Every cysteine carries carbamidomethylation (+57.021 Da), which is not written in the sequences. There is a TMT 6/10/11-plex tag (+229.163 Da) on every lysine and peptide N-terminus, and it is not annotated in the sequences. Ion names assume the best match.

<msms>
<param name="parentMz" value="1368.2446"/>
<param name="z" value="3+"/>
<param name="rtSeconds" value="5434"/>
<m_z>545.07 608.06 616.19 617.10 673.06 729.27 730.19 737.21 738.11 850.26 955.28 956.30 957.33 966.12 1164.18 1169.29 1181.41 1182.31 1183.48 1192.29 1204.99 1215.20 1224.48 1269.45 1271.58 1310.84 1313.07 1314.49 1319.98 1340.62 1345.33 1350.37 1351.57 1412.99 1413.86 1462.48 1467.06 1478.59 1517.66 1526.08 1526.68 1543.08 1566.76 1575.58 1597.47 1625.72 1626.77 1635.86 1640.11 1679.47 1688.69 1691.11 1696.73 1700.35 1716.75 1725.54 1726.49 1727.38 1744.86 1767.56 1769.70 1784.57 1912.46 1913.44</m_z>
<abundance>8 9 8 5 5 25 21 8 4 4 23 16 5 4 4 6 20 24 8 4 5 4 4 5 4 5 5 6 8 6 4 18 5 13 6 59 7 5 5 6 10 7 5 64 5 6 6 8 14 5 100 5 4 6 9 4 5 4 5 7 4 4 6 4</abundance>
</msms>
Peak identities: b5 at 729.27, b7 at 955.28, b9 at 1181.41, b7 iso1 at 956.30, y25++ at 1412.99, y5 at 608.06, b3 at 545.07, b4 at 616.19, y6 at 737.21, b22-H3PO4++ at 1204.99, y14 iso1 at 1726.49, b23-H3PO4++ at 1269.45, y14 at 1725.54, y6 iso1 at 738.11, y7 at 850.26
Possible identities:
  VTDALPEPEPAGAM[Oxidation]AAS[Phospho]EEGEEEEDEEDLEAM[Oxidation]QSR (0.90)
Explained intensity: 23%
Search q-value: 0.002
Taxon: Mus musculus
Neutral mass: 4101.712 Da
Stretches of unproven order: V1-D3, P6-E7, P8-E9, A11-E21, E22-D28, A31-R35

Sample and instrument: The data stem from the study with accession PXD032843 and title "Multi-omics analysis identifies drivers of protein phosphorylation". Organism(s): Mus musculus. Recorded for this sample: strain: Collaborative Cross strains (mixed in multiplex); material: liver; treatment: fasted 6 hours; extract: Fe-NTA phosphopeptide enrichment; multiplexed samples: male and female mice of 58 Collaborative Cross strains plus pooled reference. The peptides result from digestion with trypsin. The method of fragmentation was CID. The fragment scans are low resolution (about ±0.5 m/z).